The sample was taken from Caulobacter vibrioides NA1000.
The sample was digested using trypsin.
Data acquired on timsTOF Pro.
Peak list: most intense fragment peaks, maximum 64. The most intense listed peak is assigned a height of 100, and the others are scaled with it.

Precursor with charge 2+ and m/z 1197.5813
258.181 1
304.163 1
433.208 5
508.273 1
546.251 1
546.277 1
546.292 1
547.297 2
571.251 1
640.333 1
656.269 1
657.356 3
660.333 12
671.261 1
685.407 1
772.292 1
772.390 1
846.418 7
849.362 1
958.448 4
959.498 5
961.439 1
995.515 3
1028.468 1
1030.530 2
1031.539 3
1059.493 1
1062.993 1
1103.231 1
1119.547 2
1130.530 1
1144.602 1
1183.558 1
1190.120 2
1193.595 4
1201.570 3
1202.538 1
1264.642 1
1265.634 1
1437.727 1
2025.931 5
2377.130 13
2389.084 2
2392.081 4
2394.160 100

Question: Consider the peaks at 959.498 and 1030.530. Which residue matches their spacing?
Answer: Measured gap 71.032 versus residue mass 71.037: a match to alanine (A).

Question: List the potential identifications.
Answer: GVLVSNSDGETAAYALWNLEER, probability 0.99

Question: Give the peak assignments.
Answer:
304.163: y2
433.208: y3
546.292: y4
660.333: y5
846.418: y6
959.498: y7
1030.530: y8
1193.595: y9
1264.642: y10
2025.931: y18
1062.993: y19^2
1119.547: y20^2
657.356: b7
772.390: b8
958.448: b10
1059.493: b11
1130.530: b12
1201.570: b13
961.439: y17-NH3^2
640.333: b7-NH3
1183.558: b13-H2O
2394.160: precursor
1265.634: y10+i

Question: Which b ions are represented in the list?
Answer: b7, b8, b10, b11, b12 and b13.

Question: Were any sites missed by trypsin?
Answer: No.